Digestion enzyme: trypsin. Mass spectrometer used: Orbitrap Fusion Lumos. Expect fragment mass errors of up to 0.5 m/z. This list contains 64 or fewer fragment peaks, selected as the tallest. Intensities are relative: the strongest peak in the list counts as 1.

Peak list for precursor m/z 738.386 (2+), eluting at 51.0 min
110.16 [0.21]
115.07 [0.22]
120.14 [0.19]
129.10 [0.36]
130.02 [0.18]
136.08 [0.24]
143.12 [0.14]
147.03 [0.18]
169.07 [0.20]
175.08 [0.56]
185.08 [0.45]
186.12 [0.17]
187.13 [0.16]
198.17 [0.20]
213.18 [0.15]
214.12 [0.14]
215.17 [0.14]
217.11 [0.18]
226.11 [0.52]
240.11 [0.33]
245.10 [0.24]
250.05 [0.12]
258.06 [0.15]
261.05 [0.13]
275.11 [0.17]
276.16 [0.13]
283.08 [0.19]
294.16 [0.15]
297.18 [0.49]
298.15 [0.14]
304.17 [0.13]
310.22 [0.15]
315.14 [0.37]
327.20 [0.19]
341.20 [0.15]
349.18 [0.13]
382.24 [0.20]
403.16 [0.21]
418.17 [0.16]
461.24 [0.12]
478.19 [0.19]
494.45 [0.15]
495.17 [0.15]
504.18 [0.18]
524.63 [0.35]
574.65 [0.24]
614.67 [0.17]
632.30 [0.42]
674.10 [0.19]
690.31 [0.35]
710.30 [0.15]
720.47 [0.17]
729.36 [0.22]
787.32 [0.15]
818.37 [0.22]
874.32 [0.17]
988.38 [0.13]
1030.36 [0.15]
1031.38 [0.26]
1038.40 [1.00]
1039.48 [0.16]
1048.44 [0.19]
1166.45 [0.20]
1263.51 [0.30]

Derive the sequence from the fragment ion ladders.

The neutral mass is 1474.757 Da for the 2+ precursor at m/z 738.386.

y ions in order from the C-terminus, measured from water plus a proton (19.018):
y1 175.08: +156.06 = R
y2 304.17: +129.09 = E
y3 403.16: +98.99 = V
y4 504.18: +101.02 = T
y5 690.31: +186.13 = W
y6 818.37: +128.06 = K/Q
y8 1038.40: +220.03 = perhaps G + Y (order unknown)
y9 1166.45: +128.05 = K/Q
y10 1263.51: +97.06 = P
Interval from the last y ion to the full peptide (MH+): 212.25 = perhaps D + P, or L/I + V (order unknown)

b series, read from the N-terminus, beginning at a proton (1.007):
b2 213.18: +212.17 = perhaps D + P, or L/I + V (order unknown)
b3 310.22: +97.04 = P
b5 495.17: +184.95 = perhaps A + N, or G + K/Q (order unknown)

b 495.17 plus y 1038.40 differs from the neutral mass plus two protons by 56.80 = G
b 495.17 plus y 818.37 differs from the neutral mass plus two protons by 163.23 = Y

These steps get as far as [212.17]P(K/Q)GY(K/Q)WTVER, leaving the gaps open.

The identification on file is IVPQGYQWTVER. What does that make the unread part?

212.17: IV, 212.152 by calculation
Peptide mass: 1474.757 Da (calculated).

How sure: confident
Annotated peaks: {"y1": 175.08, "y2": 304.17, "y3": 403.16, "y4": 504.18, "y5": 690.31, "y6": 818.37, "y8": 1038.40, "y9": 1166.45, "y10": 1263.51, "y10++": 632.30, "b2": 213.18, "b3": 310.22, "b5": 495.17, "b5-NH3": 478.19, "a2": 185.08, "prec-H2O++": 729.36, "imm(Y)": 136.08, "y8 isotope": 1039.48}